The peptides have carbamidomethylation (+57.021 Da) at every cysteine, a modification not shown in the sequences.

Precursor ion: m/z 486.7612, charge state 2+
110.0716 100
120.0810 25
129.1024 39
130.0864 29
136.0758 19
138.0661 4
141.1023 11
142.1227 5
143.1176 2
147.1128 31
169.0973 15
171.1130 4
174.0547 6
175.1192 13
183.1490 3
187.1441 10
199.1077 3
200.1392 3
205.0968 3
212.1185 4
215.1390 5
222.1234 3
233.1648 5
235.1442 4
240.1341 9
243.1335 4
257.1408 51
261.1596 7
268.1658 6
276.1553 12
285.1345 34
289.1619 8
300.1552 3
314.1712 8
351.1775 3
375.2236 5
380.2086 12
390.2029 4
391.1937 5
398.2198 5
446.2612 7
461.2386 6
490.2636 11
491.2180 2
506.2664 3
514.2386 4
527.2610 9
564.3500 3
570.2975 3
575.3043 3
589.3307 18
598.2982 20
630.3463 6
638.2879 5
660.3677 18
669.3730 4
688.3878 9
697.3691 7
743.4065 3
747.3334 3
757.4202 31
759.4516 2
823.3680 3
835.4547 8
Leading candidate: HFLEAVEK
Posterior probability: 0.99
Mods: none | Formula: C45H69N11O13 | Calculated monoisotopic mass: 971.5076 Da | Cleavages seen: 7 of 7 | Residues the ladder does not order: none
Annotation:
Imm-H 110.0716
a2 257.1408
y1-H2O 129.1024
b2 285.1345
y1 147.1128
y1-NH3 130.0864
Imm-F 120.0810
b5 598.2982
y2 276.1553
b3-H2O 380.2086
y6 688.3878
b4 527.2610
internal LEA 314.1712
y7 835.4547
b6 697.3691
y4 446.2612
internal FL 261.1596
internal FLEA 461.2386
internal FL-CO 233.1648
internal LE-CO 215.1390
y3 375.2236
b3 398.2198
a6 669.3730
internal LE 243.1335
internal AV 171.1130
internal FLE 390.2029
y5 575.3043
internal EAV 300.1552
internal AV-CO 143.1176

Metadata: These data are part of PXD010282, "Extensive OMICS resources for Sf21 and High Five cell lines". The study covers Spodoptera frugiperda and Trichoplusia ni. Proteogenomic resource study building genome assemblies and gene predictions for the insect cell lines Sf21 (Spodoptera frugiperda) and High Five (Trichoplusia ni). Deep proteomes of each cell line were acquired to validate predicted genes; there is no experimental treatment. The sample: strain: Sf21; material: cells; extract: tryptic peptides, high pH reversed-phase prefractionated; method: MaxQuant Andromeda peak list, HCD FTMS. Protease: trypsin. Multiply charged fragments may be listed at their singly charged m/z, since the data were charge-deconvoluted.